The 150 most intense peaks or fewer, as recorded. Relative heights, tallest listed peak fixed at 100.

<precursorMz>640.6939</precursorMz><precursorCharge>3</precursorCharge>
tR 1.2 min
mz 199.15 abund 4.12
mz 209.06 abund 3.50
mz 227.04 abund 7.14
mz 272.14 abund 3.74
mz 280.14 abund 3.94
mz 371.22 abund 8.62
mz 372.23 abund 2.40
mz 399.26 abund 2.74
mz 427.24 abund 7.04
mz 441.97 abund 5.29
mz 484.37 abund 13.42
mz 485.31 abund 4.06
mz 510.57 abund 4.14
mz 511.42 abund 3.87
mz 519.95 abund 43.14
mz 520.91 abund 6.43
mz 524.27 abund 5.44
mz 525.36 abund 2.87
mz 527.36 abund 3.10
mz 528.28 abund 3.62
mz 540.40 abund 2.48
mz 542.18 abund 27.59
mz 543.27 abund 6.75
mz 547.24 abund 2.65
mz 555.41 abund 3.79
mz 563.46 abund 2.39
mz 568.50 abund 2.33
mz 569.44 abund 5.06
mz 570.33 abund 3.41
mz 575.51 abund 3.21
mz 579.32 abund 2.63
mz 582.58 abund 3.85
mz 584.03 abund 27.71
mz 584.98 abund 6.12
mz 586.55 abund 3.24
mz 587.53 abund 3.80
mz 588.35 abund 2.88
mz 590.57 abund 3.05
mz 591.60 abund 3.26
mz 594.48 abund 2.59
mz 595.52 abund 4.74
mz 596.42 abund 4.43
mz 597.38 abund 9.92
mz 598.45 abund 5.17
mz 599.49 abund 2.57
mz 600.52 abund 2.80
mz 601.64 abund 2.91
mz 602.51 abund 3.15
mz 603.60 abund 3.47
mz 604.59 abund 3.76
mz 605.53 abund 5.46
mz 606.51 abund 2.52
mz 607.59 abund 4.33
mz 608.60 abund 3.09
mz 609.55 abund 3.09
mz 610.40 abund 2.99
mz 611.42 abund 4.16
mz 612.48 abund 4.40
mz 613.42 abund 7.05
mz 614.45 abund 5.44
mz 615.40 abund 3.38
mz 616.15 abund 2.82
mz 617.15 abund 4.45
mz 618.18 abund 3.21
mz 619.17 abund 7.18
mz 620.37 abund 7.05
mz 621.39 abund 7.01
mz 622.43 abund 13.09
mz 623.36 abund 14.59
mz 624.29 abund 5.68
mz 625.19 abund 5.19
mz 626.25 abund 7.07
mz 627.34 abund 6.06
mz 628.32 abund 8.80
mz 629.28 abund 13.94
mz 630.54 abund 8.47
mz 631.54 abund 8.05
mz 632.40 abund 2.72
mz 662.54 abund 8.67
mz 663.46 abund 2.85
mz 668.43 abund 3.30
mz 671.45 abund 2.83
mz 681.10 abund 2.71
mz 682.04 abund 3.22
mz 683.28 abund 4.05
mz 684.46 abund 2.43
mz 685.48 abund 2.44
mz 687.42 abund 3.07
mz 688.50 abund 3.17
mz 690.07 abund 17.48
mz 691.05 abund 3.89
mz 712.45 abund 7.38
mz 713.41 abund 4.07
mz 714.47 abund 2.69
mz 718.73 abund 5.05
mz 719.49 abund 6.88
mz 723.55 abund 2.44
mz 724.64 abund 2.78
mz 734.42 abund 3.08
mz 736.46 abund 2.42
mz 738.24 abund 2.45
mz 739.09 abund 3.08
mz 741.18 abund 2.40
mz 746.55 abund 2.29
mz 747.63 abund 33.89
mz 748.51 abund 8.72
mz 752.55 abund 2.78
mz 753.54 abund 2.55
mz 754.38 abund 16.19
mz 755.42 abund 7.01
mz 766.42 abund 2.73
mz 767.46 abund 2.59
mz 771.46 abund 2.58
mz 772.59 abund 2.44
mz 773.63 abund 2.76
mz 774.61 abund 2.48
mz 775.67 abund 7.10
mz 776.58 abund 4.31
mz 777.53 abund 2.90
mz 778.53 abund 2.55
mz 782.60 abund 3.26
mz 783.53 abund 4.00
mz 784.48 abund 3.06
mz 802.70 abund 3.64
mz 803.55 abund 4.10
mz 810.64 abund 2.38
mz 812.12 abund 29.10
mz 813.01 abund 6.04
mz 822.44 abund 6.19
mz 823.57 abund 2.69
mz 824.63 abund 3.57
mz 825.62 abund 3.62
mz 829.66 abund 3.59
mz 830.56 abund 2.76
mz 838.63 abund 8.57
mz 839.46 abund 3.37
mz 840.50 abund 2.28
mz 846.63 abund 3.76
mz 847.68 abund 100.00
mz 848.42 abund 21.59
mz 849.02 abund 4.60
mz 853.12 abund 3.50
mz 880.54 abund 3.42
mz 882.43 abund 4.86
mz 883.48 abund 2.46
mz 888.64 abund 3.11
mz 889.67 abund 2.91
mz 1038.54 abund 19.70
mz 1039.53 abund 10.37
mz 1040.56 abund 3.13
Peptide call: [Delta:H(2)C(2)]-VTAEDVLKPGTADILVPR
P(correct): 70%
Runners-up: none found
Observed mass: 1919.060 Da
Assigned peaks:
272.14  y2
371.22  y3
484.37  y4
597.38  y5
712.45  y6
783.53  y7
1038.54  y10
519.95  y10++
584.03  y11++
690.07  y13++
747.63  y14++
812.12  y15++
847.68  y16++
427.24  b4
542.18  b5
754.38  b7
882.43  b8
662.54  b13++
838.63  y16-H2O++
623.36  b6-H2O
372.23  y3 isotope
485.31  y4 isotope
543.27  b5 isotope
598.45  y5 isotope
624.29  b6-H2O isotope
713.41  y6 isotope
755.42  b7 isotope
883.48  b8 isotope
1039.53  y10 isotope

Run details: The proteins were cleaved with trypsin. Analysis was carried out on LTQ Orbitrap Velos. MS2 resolution: low (0.5 m/z tolerance).